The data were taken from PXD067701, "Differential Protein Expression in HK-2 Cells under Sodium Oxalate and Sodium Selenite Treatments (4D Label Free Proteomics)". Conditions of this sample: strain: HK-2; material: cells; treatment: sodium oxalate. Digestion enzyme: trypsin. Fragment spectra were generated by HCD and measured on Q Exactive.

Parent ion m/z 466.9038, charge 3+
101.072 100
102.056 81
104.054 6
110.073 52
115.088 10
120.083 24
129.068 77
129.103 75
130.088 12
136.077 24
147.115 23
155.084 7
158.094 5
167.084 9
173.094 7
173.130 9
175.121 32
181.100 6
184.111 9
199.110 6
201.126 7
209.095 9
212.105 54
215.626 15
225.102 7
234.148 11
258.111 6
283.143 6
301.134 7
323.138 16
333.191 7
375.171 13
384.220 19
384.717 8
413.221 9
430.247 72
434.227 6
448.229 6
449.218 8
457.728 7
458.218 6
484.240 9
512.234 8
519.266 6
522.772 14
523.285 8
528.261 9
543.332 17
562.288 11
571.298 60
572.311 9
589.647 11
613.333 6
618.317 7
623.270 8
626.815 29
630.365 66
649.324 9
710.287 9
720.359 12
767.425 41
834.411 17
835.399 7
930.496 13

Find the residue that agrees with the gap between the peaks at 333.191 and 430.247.
gap=97.056; residue=proline (P); residue mass=97.053

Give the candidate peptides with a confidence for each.
GAEPNYHSLPSAR
Probability: 99%

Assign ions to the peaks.
y(1): 175.12
y(3): 333.19
y(4): 430.25
y(4)++: 215.63
y(5): 543.33
y(6): 630.37
y(7): 767.43
y(7)++: 384.22
y(8): 930.50
y(9)++: 522.77
y(10)++: 571.30
b(2): 129.07
b(3): 258.11
y(1)-NH3: 158.09
y(4)-NH3: 413.22
y(6)-NH3: 613.33
y(10)-H2O++: 562.29
y(11)-H2O++: 626.82
a(2): 101.07
int SL-CO: 173.13
int PN-CO: 184.11
int SL: 201.13
int PN: 212.11
int HS: 225.10
int YH: 301.13
int PNY: 375.17
int PNYH: 512.23
Imm-E: 102.06
Imm-H: 110.07
Imm-Y: 136.08

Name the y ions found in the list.
y1, y3, y4, y5, y6, y7, y8, y9 and y10.

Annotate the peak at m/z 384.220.
The ion y(7)++ accounts for m/z 384.220: the last 7 residues (HSLPSAR), charge 2+.